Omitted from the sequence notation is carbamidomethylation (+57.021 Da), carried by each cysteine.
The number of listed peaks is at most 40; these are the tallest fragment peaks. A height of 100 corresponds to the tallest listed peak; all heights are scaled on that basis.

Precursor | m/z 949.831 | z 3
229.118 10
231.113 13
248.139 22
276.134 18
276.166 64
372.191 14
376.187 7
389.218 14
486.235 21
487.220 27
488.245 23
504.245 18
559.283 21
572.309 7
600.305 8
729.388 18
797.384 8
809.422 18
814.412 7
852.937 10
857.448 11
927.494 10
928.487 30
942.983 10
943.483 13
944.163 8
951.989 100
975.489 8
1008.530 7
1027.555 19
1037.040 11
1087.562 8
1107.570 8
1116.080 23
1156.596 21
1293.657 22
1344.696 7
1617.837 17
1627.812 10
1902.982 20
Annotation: 276.166 y2 +TR, 488.245 y4 +PD, 559.283 y5 +A, 729.388 y7 +GI, 857.448 y8 +Q, 928.487 y9 +A, 1027.555 y10 +V, 1156.596 y11 +E, 1293.657 y12 +H, 1617.837 y15 +PNL, 809.422 y15^2, 852.937 y16^2 +S, 1902.982 y18 +PT, 951.989 y18^2, 1008.530 y19^2 +I, 1037.040 y20^2 +G, 1087.562 y21^2 +T, 1116.080 y22^2 +G, 276.134 b2 +QF, 389.218 b3 +L, 504.245 b4 +D, 942.983 y18-H2O^2, 943.483 y18-NH3^2, 1107.570 y22-NH3^2, 372.191 b3-NH3, 486.235 b4-H2O, 487.220 b4-NH3, 600.305 b5-NH3, 814.412 b8-H2O, 927.494 b9-H2O, 248.139 a2, 229.118 int LD, 376.187 int FLD
Top candidate: QFLDIGTGIPTSPNLHEVAQGIAPDTR, 50%; alternatively QFLDIGTGIPTSPNLHEVAQAVAPDTR, 35%

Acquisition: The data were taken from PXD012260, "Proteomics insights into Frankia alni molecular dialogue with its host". The sample was obtained from Frankia alni ACN14a. Sample conditions: strain: ACN14a. The digest was prepared with trypsin. Recorded on Q Exactive.